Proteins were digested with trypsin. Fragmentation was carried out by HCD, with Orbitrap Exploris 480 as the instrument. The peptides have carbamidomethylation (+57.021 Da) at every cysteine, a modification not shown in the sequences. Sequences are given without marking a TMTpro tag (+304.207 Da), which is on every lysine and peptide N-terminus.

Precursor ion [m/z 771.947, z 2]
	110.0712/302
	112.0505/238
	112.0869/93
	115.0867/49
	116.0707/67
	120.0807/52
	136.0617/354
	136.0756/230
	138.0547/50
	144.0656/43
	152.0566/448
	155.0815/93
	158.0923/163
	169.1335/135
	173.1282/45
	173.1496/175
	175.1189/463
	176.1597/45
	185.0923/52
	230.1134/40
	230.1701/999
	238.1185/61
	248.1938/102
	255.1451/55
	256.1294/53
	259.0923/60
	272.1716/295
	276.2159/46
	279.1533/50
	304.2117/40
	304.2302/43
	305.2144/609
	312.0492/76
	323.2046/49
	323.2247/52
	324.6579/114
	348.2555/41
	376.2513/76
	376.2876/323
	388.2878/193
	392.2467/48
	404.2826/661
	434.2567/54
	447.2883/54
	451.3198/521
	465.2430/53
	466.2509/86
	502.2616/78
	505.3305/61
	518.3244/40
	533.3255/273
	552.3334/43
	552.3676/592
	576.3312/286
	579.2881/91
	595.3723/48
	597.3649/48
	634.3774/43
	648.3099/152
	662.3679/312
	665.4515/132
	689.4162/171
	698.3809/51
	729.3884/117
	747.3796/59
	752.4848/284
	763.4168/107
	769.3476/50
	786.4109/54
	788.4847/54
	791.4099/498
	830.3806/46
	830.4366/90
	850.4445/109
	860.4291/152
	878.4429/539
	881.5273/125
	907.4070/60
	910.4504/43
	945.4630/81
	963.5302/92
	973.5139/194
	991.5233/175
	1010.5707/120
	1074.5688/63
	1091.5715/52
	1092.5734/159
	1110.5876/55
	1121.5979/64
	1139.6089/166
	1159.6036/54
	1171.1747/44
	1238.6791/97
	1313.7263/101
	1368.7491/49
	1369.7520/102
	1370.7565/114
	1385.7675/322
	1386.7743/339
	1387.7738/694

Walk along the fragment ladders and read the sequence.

With a charge of 2+, the precursor at m/z 771.947 amounts to 1541.879 Da as a neutral molecule.

y series (read from the C-terminus; start 19.018, water plus a proton):
y1 451.3198: +432.3020 = K(+304.21)
y2 552.3676: +101.0478 = T
y3 665.4515: +113.0839 = L/I
y4 752.4848: +87.0333 = S
y5 881.5273: +129.0425 = E
y6 1010.5707: +129.0434 = E
y7 1139.6089: +129.0382 = E
Gap from the last y ion to MH+: 403.28 = V with the terminal +304.21

Reading the b ions from the N-terminus, with a proton (1.007) as the start:
b1 404.2826: +403.2753 = V with the terminal +304.21
b2 533.3255: +129.0429 = E
b3 662.3679: +129.0424 = E
b4 791.4099: +129.0420 = E
b5 878.4429: +87.0330 = S
b6 991.5233: +113.0804 = L/I
b7 1092.5734: +101.0501 = T
Last b ion to whole peptide (MH+, less water): 432.30 = K(+304.21)

The spectrum matches VEEESITK, whose calculated mass is 1541.880 Da. Caveat: nothing in these steps tells L from I.

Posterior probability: 99%
Marked peaks:
305.2144  cleaved tag
376.2876  a1
404.2826  b1
451.3198  y1
505.3305  a2
533.3255  b2
552.3676  y2
634.3774  a3
662.3679  b3
665.4515  y3
752.4848  y4
763.4168  a4
791.4099  b4
850.4445  a5
860.4291  b5-H2O
878.4429  b5
881.5273  y5
963.5302  a6
973.5139  b6-H2O
991.5233  b6
1010.5707  y6
1074.5688  b7-H2O
1092.5734  b7
1121.5979  y7-H2O
1139.6089  y7